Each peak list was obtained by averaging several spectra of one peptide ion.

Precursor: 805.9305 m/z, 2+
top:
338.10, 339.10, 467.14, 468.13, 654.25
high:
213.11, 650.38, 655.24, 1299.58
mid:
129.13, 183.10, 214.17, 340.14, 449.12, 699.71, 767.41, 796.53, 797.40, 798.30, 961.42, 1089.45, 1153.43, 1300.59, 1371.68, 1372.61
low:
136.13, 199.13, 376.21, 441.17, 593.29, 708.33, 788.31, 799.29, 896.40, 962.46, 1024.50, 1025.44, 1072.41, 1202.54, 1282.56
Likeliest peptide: LVVPLQYHQEQEK
Match confidence: firm
Other possibilities: none
Modified residues: none
Elemental formula: C73H115N19O22
Monoisotopic mass: 1609.8464 Da
Matched intensity: 27%
From protein: DNA-directed RNA polymerase subunit beta'' (rpoC2, P16025)
Location: 578-590
Species: Zea mays
Residues the ladder does not order: L1-V2, H8-K13
Ion assignments:
650.38 → b6+
213.11 → b2+
1299.58 → y10+
1300.59 → y10+ isotope
699.71 → y11++
961.42 → y7+
798.30 → y6+
129.13 → y1-H2O+
1089.45 → y8+
962.46 → y7+ isotope
1072.41 → y8-NH3+
1202.54 → y9+
1282.56 → y10-NH3+
799.29 → y6+ isotope
136.13 → imm. Y

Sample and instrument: Organism(s): Zea mays. Fragmentation technique: HCD. Expect fragment mass errors of up to 0.5 m/z.